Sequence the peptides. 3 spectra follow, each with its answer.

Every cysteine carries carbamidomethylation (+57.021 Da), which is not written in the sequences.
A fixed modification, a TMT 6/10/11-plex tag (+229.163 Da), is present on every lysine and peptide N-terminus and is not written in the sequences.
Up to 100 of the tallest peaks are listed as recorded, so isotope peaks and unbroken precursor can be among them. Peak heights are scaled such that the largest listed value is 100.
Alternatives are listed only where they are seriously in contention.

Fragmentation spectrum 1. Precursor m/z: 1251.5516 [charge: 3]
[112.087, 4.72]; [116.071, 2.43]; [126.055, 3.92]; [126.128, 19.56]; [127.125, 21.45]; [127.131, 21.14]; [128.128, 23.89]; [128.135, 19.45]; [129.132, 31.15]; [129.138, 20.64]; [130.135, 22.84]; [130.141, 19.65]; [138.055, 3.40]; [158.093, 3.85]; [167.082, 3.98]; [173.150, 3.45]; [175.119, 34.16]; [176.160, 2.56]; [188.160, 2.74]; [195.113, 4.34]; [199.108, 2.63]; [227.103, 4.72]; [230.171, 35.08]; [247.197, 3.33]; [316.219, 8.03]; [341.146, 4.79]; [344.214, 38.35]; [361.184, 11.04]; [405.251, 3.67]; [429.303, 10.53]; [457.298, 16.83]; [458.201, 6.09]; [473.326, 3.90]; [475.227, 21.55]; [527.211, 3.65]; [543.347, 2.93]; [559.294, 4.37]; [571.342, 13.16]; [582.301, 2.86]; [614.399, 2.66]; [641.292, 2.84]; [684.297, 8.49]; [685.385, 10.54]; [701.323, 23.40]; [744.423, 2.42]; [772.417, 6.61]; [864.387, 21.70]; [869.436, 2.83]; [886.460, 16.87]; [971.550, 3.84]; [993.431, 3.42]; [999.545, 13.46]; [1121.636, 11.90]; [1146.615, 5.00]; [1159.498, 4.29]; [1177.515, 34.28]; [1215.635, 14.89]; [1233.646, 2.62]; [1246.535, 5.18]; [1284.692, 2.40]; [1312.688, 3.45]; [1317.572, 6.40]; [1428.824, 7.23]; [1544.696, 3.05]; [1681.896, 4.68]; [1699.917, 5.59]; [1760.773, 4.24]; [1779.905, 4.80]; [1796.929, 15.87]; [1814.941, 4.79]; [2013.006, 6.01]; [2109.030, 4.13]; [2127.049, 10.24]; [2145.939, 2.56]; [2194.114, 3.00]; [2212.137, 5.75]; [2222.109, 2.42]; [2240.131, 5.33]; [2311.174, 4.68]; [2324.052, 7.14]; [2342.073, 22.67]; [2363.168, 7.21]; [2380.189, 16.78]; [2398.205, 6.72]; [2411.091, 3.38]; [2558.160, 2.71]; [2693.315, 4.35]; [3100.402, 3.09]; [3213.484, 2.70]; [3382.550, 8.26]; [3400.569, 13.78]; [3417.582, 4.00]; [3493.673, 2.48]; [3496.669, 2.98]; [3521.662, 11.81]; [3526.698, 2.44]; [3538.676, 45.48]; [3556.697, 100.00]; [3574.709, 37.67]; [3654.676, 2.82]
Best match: NLNNSNLFS(+79.97)PVNRDSENLAS(+79.97)PSEYPENGER [90%] or NLNNSNLFSPVNRDS(+79.97)ENLAS(+79.97)PSEYPENGER [5%]
Molecular formula: C148[13C]4H237N44[15N]O62P2
Precursor mass error: -0.7 ppm
Protein: Nuclear pore complex protein Nup98-Nup96 (NUP98, P52948)
Annotation (top candidate):
ion	m/z
imm(R-17)	112.09
reporter ion	126.13
reporter ion	127.13
reporter ion	127.13
reporter ion	128.13
reporter ion	128.14
reporter ion	129.13
reporter ion	129.14
reporter ion	130.14
reporter ion	130.14
y1-17	158.09
y1	175.12
internal PE-28	199.11
internal PE	227.10
whole tag	230.17
a1	316.22
internal PEN	341.15
b1	344.21
y3	361.18
a2	429.30
b2	457.30
y4-17	458.20
y4	475.23
internal PENGE	527.21
a3	543.35
b3	571.34
internal PVNRD	582.30
y6-17	684.30
b4	685.39
y6	701.32
a5	744.42
b5	772.42
y7	864.39
b6-17	869.44
b6	886.46
a7	971.55
y8	993.43
b7	999.55
b8	1146.62
y10-18	1159.50
y10	1177.52
b9-98	1215.64
y11-98	1246.54
b10-98	1312.69
y12-98	1317.57
y14-98	1544.70
b13-98	1681.90
y16-98	1760.77
b14-98	1796.93
b16-98	2013.01
b17-98	2127.05
y19-98	2145.94
b18-98	2240.13
b19-98	2311.17
y21-98	2342.07

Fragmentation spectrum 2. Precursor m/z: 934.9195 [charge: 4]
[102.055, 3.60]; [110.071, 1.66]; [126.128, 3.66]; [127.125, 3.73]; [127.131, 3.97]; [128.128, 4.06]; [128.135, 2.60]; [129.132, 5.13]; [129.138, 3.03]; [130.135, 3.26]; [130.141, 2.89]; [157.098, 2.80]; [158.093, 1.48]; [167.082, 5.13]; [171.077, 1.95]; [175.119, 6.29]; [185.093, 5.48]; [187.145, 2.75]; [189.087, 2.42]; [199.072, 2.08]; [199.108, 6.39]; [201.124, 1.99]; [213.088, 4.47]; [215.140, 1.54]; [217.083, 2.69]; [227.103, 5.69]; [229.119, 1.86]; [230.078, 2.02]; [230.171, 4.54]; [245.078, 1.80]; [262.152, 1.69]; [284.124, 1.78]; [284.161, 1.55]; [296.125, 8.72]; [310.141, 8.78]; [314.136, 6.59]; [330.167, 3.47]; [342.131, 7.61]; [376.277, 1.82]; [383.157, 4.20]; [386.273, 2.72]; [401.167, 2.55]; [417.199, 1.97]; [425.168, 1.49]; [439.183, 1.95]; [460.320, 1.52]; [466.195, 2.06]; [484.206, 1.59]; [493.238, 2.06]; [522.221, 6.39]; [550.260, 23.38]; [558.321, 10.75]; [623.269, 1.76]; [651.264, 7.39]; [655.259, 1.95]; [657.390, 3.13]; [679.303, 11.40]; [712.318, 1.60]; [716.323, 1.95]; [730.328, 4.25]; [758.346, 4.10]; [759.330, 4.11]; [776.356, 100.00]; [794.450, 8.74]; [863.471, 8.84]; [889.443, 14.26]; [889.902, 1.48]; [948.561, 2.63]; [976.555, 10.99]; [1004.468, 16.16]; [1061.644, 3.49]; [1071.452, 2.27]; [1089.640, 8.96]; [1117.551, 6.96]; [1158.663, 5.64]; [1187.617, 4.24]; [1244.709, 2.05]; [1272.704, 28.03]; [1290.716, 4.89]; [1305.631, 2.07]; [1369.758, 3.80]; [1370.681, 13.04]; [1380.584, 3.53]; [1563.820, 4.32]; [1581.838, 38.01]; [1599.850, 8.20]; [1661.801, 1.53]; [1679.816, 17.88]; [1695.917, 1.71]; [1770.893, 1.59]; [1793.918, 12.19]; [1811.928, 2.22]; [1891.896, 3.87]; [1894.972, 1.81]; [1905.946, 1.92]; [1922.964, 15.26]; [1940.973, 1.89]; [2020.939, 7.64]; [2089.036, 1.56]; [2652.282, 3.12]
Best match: RGDVHS(+79.97)LLSNPPDPDEPS(+79.97)ESTLDIPEGGSSSR [90%]
Molecular formula: C146[13C]4H241N42[15N]O64P2
Precursor mass error: -0.4 ppm
Protein: Ankyrin repeat and IBR domain-containing protein 1 (ANKIB1, Q9P2G1)
Annotation:
ion	m/z
imm(E)	102.06
imm(H)	110.07
reporter ion	126.13
reporter ion	127.13
reporter ion	127.13
reporter ion	128.13
reporter ion	128.14
reporter ion	129.13
reporter ion	129.14
reporter ion	130.14
reporter ion	130.14
y1-17	158.09
internal ST-18	171.08
y1	175.12
internal PD-28	185.09
internal TL-28	187.15
internal ST	189.09
internal ES-18	199.07
internal EP-28	199.11
internal LS	201.12
internal PD	213.09
internal TL	215.14
internal ES	217.08
internal EP	227.10
internal LD	229.12
whole tag	230.17
internal DE	245.08
y2	262.15
internal PEG	284.12
internal PPD	310.14
internal TLD	330.17
internal PDE	342.13
b1	386.27
internal STLD	417.20
internal PDPD	425.17
internal PDEP	439.18
y5	493.24
internal PPDPD	522.22
y6	550.26
b3	558.32
internal PPDPDE	651.26
b4	657.39
y7	679.30
y8-18	758.35
y8-17	759.33
y8	776.36
b5	794.45
b6-98	863.47
y9	889.44
b7-98	976.56
y10	1004.47
b8-98	1089.64
y11	1117.55
b8	1187.62
b10-98	1290.72
y13	1305.63
b10-18	1370.68
b13-98	1599.85
b13-18	1679.82
b15-98	1811.93
b15-18	1891.90
b16-98	1940.97
b16-18	2020.94

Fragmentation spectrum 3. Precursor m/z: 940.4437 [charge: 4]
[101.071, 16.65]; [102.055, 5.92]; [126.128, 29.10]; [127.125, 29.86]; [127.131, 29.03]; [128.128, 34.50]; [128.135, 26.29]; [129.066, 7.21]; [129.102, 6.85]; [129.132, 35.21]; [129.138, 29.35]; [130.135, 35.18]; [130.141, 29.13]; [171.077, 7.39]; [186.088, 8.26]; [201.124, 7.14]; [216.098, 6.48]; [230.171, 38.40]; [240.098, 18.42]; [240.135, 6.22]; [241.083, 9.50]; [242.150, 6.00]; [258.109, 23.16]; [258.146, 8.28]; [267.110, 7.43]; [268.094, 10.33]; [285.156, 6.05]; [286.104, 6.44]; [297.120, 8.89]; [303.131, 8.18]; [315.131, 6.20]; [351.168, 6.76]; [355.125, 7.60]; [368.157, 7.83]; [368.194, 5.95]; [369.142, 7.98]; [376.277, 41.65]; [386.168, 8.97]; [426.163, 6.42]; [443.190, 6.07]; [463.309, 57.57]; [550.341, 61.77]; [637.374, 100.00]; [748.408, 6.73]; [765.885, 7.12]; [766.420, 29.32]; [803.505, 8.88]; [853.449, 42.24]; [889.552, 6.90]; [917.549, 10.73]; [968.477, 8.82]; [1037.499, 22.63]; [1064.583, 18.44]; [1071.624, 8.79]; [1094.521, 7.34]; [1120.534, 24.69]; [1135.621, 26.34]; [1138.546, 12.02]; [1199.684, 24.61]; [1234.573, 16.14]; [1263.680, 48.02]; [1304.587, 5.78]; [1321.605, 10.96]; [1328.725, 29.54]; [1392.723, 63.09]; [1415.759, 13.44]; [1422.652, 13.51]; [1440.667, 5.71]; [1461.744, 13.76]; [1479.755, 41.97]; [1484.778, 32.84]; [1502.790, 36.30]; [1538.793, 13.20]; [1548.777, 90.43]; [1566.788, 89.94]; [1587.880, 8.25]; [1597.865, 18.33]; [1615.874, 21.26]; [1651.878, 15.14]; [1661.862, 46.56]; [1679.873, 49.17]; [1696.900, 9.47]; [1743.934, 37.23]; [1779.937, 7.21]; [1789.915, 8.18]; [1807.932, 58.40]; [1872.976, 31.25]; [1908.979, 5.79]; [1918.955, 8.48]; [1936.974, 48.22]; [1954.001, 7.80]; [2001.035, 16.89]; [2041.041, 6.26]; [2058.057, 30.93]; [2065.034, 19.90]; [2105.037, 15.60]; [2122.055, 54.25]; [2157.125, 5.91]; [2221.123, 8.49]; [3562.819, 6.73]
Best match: SKENM(+15.99)AQESSIQEQGVTSNTS(+79.97)DSESSSK [85%] or SKENM(+15.99)AQESSIQEQGVTSNT(+79.97)SDSESSSK [5%]
Molecular formula: C139[13C]12H252N38[15N]3O65PS
Precursor mass error: +0.3 ppm
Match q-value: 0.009
Annotation (top candidate):
ion	m/z
imm(Q)	101.07
imm(E)	102.06
reporter ion	126.13
reporter ion	127.13
reporter ion	127.13
reporter ion	128.13
reporter ion	128.14
reporter ion	129.13
reporter ion	129.14
reporter ion	130.14
reporter ion	130.14
internal QG	186.09
internal SI	201.12
internal NT	216.10
whole tag	230.17
internal QE-18	240.10
internal GVT-18	240.14
internal IQ	242.15
internal QE	258.11
internal GVT	258.15
internal QGV	285.16
internal EQG-18	297.12
internal TSN	303.13
internal EQG	315.13
internal QEQ-18	368.16
y1	376.28
internal QEQ	386.17
internal QEQG	443.19
y2	463.31
y3	550.34
y4	637.37
y5-18	748.41
y5	766.42
b3	803.51
y6	853.45
a4	889.55
b4	917.55
y7	968.48
y8-98	1037.50
b5	1064.58
b6-64	1071.62
b6	1135.62
y9-98	1138.55
b7-64	1199.68
b7	1263.68
b8-64	1328.73
b8	1392.72
b9-64	1415.76
y12-98	1440.67
b9-18	1461.74
b9	1479.76
b10-64	1502.79
a10	1538.79
b10-18	1548.78
b10	1566.79
b11-64	1615.87
a11	1651.88
b11-18	1661.86
b11	1679.87
b12-64	1743.93
a12	1779.94
b12-18	1789.92
b12	1807.93
b13-64	1872.98
a13	1908.98
b13-18	1918.96
b13	1936.97
b14-64	2001.04
b15-64	2058.06
b14	2065.03
b15-17	2105.04
b15	2122.06
b16-64	2157.13
b16	2221.12

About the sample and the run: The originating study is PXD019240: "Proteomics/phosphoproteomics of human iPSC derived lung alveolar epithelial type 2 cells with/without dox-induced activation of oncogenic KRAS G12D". Sampled organism(s): Homo sapiens. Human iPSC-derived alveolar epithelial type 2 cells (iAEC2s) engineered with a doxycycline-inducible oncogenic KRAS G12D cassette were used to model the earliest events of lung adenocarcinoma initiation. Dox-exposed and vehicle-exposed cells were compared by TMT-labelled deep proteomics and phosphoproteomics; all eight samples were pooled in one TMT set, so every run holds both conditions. Digested with trypsin. Analysis was carried out on Q Exactive HF-X. Fragment m/z values are singly charged equivalents where a charge could be assigned, and as recorded otherwise.